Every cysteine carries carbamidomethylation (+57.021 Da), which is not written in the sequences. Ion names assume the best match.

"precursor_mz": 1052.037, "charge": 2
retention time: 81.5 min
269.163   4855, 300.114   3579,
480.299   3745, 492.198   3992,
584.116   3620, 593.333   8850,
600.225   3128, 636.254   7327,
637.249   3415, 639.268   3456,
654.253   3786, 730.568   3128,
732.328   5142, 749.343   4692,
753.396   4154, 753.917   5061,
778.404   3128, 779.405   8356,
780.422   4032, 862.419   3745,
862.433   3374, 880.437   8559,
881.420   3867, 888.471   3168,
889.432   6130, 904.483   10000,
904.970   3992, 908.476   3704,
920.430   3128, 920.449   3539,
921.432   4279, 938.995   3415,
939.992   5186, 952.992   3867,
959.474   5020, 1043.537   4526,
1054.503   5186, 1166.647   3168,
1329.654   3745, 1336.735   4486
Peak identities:
269.163 y2 +LH
593.333 y5 +NPL
1166.647 y10
1336.735 y12 +LG
753.917 y14^2 +GL
938.995 y18^2
880.437 b9
636.254 b7-18
749.343 b8-18
862.433 b9-18
1043.537 prec-17^2
Call: EPAPDSGLLGLFQGQNPLLH
Match confidence: highly likely, 90%
Other possibilities: none close
Modifications: none
Chemical formula: C95H147N25O29
Monoisotopic mass: 2102.0797 Da
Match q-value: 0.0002
Precursor neutral mass: 2102.059 Da

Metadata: Sample details: organism: Macaca fascicularis; material: sperm. Digestion was done with trypsin. Acquired on timsTOF Pro.